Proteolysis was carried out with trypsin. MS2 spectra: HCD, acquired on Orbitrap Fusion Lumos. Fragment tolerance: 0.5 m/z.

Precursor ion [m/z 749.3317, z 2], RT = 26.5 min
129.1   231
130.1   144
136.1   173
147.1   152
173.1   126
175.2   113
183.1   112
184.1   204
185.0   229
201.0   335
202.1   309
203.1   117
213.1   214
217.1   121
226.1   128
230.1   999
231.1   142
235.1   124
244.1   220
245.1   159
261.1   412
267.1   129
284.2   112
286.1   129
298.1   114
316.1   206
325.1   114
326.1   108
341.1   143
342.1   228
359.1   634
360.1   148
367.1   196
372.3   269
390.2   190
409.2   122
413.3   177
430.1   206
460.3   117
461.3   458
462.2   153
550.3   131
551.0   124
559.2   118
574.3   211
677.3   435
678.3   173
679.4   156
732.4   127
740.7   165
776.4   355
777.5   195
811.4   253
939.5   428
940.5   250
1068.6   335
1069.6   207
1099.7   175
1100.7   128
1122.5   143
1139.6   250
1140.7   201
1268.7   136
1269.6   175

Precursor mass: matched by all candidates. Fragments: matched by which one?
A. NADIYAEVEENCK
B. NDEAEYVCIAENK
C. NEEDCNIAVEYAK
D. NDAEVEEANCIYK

B, peptide NDEAEYVCIAENK.

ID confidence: confident
What each peak is:
147.1	y1
261.1	y2
390.2	y3
461.3	y4
574.3	y5
677.3	y6
776.4	y7
939.5	y8
1068.6	y9
1139.6	y10
1268.7	y11
230.1	b2
359.1	b3
430.1	b4
559.2	b5
129.1	y1-18
1122.5	y10-17
213.1	b2-17
341.1	b3-18
342.1	b3-17
136.1	Y immonium
360.1	b3 M+1
462.2	y4 M+1
678.3	y6 M+1
777.5	y7 M+1
940.5	y8 M+1
1069.6	y9 M+1
1140.7	y10 M+1